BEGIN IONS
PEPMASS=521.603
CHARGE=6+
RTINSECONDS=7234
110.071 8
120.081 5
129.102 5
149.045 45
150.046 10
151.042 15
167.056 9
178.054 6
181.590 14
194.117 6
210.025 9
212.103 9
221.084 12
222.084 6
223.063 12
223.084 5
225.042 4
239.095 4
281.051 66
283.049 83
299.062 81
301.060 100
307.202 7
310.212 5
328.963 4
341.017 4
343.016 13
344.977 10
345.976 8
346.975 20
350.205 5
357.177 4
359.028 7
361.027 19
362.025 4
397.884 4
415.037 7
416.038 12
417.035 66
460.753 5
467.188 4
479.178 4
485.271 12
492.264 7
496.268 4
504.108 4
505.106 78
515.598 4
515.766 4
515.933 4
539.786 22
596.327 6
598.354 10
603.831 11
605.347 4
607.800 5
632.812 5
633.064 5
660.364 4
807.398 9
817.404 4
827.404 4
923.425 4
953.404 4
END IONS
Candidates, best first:
* KVADALTNAVAHVDDMPNALSALSDLHAHK - 0.90
Modifications: none
Elemental formula: C134H218N40O44S
Monoisotopic mass: 3123.5771 Da
Bond coverage: 10 of 29
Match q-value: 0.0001
Source protein: Hemoglobin subunit alpha (HBA1, P69905)
Protein's organism: Homo sapiens
Measured neutral mass: 3123.574 Da
Order not shown by the fragments: K1-A5, N8-H12, V13-L20, S24-D25, H27-K30
Assignments: y10++ at 539.786; b5 at 485.271; b6 at 598.354; y7 at 807.398; Imm-H at 110.071; y4 at 492.264; b12++ at 596.327; y1-H2O at 129.102; y8++ at 460.753; b7++ at 350.205; y5 at 605.347; b16-H2O++ at 817.404; b12+++ at 397.884; y9++ at 496.268

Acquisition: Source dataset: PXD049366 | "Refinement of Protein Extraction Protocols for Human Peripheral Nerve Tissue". Sampled organism(s): Homo sapiens. Recorded for this sample: material: sural nerve tissue, fresh frozen; extract: RIPA buffer then 8 M urea, Bullet Blender; dose: 600 µg tissue. Proteolysis: trypsin. Data were collected with HCD fragmentation on Orbitrap Eclipse.